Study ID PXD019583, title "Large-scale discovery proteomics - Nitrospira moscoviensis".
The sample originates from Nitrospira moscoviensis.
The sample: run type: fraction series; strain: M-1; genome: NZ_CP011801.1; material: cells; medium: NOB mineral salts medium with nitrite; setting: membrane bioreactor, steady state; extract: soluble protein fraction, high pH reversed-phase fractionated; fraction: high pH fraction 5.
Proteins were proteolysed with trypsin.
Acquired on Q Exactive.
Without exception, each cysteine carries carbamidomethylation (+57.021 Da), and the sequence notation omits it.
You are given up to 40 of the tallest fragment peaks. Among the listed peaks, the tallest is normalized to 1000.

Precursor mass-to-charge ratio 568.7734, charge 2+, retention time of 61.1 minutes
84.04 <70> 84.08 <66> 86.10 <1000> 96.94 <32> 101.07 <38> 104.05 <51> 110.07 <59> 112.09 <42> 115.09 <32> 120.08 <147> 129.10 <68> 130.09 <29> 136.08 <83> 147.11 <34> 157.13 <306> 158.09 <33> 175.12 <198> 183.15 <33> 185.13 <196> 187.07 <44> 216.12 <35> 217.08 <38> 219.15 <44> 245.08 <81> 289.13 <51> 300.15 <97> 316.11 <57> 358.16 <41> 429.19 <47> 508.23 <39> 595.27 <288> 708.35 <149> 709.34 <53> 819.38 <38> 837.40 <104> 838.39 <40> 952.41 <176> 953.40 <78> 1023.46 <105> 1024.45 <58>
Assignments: [(84.04, "imm(E-H2O)"), (86.10, "imm(L/I)"), (104.05, "imm(M)"), (112.09, "imm(R-NH3)"), (157.13, "a2"), (158.09, "y1-NH3"), (175.12, "y1"), (185.13, "b2"), (187.07, "int(AD)"), (217.08, "int(DE-CO)"), (245.08, "int(DE)"), (289.13, "y2-NH3"), (300.15, "b3"), (316.11, "int(ADE)"), (358.16, "int(DEL)"), (429.19, "b4"), (508.23, "y4"), (595.27, "y5"), (708.35, "y6"), (819.38, "y7-H2O"), (837.40, "y7"), (952.41, "y8"), (1023.46, "y9")]
Plausible peptides:
- LADELSAMMR (0.99)
Mods: none
Molecular formula: C46H81N13O16S2
Precursor mass error: -3.8 ppm
Intensity explained: 78%
Cleavages seen: 7 of 9
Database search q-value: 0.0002
Protein match: Putative (Glutamate-ammonia-ligase) adenylyltransferase, subunit A (Modular protein) (NITMOv2_1289, A0A0K2GAU2)
Location: 157-166
Protein's organism: Nitrospira moscoviensis
Residues whose order the peaks leave open: A7-M9